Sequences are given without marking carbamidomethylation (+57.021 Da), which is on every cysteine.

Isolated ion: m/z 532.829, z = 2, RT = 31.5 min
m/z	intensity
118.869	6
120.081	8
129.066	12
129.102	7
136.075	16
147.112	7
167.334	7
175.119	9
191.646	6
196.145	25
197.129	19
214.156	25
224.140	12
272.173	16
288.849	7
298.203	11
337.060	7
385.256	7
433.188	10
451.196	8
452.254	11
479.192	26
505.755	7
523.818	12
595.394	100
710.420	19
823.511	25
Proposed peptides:
  QIIDPIIPR	high
Mods: none
Order taken from the database: Q1-I2, P5-I6
Annotated peaks: y1 175.119; a2 214.156; b2-H2O 224.140; y2 272.173; y5 2+ 298.203; y3 385.256; b4-H2O 452.254; precursor-H2O 2+ 523.818; y5 595.394; y6 710.420; y7 823.511

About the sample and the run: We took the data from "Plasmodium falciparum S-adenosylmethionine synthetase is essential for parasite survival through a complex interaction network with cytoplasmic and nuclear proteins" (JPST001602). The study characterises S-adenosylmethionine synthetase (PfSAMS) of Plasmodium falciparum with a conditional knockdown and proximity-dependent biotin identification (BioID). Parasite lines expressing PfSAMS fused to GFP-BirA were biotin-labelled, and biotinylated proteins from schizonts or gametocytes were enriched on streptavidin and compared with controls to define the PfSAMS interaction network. Sample conditions: organism: Plasmodium falciparum; strain: NF54; extract: streptavidin pull-down of biotinylated proteins; method: nanoLC-MS/MS Orbitrap Exploris 480 DDA positive mode. Peptides were produced with trypsin as the protease. Ions fragmented via HCD.